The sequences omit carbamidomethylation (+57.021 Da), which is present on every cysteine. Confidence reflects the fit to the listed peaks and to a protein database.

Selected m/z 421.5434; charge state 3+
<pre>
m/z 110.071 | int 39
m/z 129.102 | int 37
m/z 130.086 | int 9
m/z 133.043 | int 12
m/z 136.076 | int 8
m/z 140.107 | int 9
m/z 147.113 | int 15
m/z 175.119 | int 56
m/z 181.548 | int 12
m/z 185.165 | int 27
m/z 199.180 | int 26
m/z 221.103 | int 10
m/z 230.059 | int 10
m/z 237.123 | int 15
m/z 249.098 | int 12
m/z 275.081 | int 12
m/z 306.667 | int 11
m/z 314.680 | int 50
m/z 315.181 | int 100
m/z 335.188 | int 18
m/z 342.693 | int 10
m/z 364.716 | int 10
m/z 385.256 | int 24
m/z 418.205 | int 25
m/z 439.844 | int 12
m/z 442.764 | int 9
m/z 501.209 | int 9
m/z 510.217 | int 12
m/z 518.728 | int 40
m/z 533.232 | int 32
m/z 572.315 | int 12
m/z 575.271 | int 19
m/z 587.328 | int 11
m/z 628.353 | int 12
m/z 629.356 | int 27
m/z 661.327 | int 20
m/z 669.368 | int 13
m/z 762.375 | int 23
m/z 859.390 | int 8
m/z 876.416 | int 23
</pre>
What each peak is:
y1 +R: 175.119
y3 +NE: 418.205
y4 +D: 533.232
y5 +K: 661.327
y6 +T: 762.375
y7 +N: 876.416
y8(2+) +C: 518.728
y9(2+) +I: 575.271
y7-NH3: 859.390
y8-NH3(2+): 510.217
a2: 199.180
imm. C(cam): 133.043
Candidates:
1. IICNTKDNER, confident, 99%
Mods: only the fixed ones
Molecular formula: C50H87N17O19S
Share of listed intensity explained: 35%
Bonds covered: 8 of 9
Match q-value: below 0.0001
Protein: Thioredoxin reductase 1, cytoplasmic (TXNRD1, Q16881)
Residues: 575-584
Neutral mass: 1261.608 Da

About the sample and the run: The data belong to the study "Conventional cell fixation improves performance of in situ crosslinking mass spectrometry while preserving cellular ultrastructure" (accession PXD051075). Species listed for the study: Escherichia coli and Homo sapiens. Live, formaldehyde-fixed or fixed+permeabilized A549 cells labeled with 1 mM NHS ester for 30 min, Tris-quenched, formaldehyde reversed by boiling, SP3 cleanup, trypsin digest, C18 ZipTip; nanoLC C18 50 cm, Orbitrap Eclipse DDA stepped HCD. Recorded for this sample: strain: A549; material: cells; treatment: no fixation; dose: 1 mM labeling reagent; time: 30 min labeling; medium: Ham's F-12K with 10% FBS. Digested with trypsin. Acquisition details: instrument Orbitrap Eclipse, fragmentation HCD.